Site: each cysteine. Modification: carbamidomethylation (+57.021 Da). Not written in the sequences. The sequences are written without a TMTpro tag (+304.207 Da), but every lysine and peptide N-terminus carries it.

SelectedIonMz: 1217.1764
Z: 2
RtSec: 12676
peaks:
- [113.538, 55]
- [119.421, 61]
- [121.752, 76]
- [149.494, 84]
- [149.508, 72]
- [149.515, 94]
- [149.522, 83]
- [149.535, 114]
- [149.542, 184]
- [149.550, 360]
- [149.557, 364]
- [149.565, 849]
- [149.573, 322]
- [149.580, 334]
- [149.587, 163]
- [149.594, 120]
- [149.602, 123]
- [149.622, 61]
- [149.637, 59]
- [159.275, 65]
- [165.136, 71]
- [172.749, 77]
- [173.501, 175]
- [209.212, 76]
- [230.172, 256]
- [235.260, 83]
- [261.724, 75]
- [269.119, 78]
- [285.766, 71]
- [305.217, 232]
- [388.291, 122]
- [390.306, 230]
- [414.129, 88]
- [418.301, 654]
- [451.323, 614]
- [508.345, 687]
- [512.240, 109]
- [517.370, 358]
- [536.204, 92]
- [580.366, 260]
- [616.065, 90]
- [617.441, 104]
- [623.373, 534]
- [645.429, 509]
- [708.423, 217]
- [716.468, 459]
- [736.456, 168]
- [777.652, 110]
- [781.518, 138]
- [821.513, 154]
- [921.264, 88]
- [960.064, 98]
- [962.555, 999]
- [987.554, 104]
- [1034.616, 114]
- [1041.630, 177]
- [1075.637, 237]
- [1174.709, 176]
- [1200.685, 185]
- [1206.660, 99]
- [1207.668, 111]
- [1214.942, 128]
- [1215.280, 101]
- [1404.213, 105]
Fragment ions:
mz,ion
451.323,y1
580.366,y2
708.423,y3
821.513,y4
1034.616,y6
418.301,b1
517.370,b2
645.429,b3
716.468,b4
1041.630,b7
390.306,a1
617.441,a3
512.240,int PLDAD
305.217,cleaved tag
Matches: {"LVQAPLDADGDNVLQEK": "99%"}
PTMs: only the fixed ones | Backbone bonds with an ion: 10 of 16 | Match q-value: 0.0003 | Organism: Mus musculus | Neutral mass: 2432.338 Da | Residues the ladder does not order: P5-D7, A8-D11, N12-V13

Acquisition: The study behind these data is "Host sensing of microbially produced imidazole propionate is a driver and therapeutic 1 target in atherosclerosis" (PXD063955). The biological source of the sample is Mus musculus. Proteins were proteolysed with trypsin. Fragment spectra were generated by HCD and measured on Orbitrap Fusion.